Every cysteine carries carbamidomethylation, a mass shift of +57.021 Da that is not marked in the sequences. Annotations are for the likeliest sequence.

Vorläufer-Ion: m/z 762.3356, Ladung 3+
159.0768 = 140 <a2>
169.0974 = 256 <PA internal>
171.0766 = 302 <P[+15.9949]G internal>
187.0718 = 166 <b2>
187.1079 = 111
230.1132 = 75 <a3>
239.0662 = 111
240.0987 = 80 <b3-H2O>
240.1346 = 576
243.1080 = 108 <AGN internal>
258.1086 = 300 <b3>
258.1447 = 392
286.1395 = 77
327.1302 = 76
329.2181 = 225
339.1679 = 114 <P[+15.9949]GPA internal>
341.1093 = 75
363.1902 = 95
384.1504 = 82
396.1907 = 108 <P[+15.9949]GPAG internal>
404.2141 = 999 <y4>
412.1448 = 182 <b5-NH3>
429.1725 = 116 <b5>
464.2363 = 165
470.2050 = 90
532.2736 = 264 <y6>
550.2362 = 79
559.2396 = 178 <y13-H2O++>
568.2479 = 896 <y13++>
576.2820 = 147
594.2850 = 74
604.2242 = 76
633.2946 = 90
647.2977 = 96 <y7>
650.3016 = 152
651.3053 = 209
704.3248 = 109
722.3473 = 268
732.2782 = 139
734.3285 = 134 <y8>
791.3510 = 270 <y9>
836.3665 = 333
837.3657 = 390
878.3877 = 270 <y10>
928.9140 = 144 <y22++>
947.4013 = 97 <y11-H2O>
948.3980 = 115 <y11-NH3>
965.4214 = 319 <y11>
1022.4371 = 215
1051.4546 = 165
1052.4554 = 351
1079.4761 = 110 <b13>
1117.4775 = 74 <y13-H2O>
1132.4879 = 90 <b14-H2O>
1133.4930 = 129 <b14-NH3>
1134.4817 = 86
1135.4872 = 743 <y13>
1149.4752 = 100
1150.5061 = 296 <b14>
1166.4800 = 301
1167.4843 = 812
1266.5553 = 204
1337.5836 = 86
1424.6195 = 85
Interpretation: GEAGNP[+15.9949]GPAGPTGAP[+15.9949]GSSGSDGAP[+15.9949]GSK, probability 60%; else another sequence or form, probability 40%

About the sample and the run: The sample: organism: Leucoraja erinacea (little skate); material: ampullae of Lorenzini hydrogel; extract: tryptic digest, MCX solid phase extraction. The digest was prepared with trypsin. Fragment ions were generated by HCD.